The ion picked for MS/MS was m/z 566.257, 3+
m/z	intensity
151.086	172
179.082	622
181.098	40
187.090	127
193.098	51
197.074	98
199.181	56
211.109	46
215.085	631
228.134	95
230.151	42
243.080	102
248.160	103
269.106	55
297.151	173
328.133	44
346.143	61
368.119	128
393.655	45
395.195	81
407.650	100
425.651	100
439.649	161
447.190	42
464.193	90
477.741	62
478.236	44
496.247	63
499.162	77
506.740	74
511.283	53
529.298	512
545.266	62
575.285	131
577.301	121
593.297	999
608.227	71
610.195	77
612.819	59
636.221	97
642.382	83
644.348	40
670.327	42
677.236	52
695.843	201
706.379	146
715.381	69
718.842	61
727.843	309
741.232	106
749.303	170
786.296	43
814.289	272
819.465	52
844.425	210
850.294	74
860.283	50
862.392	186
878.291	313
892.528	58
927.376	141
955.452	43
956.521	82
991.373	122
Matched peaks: 248.160: y_2 +TK, 395.195: y_3 +M[Oxidation], 496.247: y_4 +T, 593.297: y_5 +P, 297.151: y_5^2, 706.379: y_6 +I, 819.465: y_7 +L, 956.521: y_8 +H, 612.819: y_10^2 +HM, 670.327: y_11^2 +D, 727.843: y_12^2 +D, 243.080: b_2 +C[Pyro-carbamidomethyl]V, 610.195: b_5 +DDH, 741.232: b_6 +M, 878.291: b_7 +H, 439.649: b_7^2, 991.373: b_8 +L, 230.151: y_2-H2O, 478.236: y_4-H2O, 529.298: y_5-CH4SO, 575.285: y_5-H2O, 642.382: y_6-CH4SO, 892.528: y_8-CH4SO, 695.843: y_12-CH4SO^2, 718.842: y_12-H2O^2, 860.283: b_7-H2O, 215.085: a_2, 850.294: a_7, 269.106: internal HM, 328.133: internal PTM[Oxidation]-H2O, 346.143: internal PTM[Oxidation], 368.119: internal DDH, 447.190: internal PTM[Oxidation]T, 499.162: internal DDHM
Shortlist:
- C[Pyro-carbamidomethyl]VDDHMHLIPTM[Oxidation]TK | 75%
- none of these | 25%
Precursor neutral mass: 1695.749 Da

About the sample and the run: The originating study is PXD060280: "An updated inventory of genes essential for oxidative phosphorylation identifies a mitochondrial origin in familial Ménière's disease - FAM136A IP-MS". Organism: Homo sapiens. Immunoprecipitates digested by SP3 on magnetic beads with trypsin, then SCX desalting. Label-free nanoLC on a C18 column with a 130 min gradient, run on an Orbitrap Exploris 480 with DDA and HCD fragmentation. Proteins were subjected to digestion with trypsin. Which instrument and fragmentation? Orbitrap Exploris 480 and HCD.